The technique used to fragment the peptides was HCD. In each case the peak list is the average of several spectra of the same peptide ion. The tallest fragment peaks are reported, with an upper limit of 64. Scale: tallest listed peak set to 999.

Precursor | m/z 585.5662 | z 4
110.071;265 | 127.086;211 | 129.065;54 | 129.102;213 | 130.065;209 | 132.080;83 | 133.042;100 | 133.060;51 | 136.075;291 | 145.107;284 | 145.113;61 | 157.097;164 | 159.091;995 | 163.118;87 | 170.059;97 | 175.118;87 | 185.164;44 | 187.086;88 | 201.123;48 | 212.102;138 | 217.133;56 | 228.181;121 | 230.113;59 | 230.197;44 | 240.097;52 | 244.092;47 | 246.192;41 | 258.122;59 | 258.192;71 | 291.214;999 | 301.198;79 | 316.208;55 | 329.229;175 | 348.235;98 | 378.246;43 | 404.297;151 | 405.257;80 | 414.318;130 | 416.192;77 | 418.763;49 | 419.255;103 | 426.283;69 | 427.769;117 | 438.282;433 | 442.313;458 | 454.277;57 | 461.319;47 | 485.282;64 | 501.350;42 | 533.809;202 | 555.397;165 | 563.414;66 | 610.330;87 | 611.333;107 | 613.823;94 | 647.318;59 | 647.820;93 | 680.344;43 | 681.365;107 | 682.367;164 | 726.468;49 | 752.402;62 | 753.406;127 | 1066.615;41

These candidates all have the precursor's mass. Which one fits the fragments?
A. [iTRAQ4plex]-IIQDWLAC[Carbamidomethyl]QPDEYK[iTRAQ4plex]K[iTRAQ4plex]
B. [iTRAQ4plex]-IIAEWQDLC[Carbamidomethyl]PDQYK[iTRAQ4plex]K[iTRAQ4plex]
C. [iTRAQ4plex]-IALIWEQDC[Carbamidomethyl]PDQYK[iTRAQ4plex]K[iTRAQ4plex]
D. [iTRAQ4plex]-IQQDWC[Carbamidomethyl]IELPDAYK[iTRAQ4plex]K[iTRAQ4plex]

Selected: C, [iTRAQ4plex]-IALIWEQDC[Carbamidomethyl]PDQYK[iTRAQ4plex]K[iTRAQ4plex]. b and y ions with a match: 4 for A, 10 for B, 12 for C and 4 for D.

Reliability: very strong
Fragment assignments:
291.214 y1
159.091 W immonium
442.313 b3
136.075 Y immonium
145.107 cleaved tag
533.809 y6^2
329.229 b2
555.397 b4
414.318 a3
427.769 y4^2
419.255 y4-NH3^2
133.042 C(cam) immonium
613.823 y7^2
258.192 b1
563.414 y2
485.282 y5^2
726.468 y3
244.092 int. QD
230.197 a1
1066.615 y6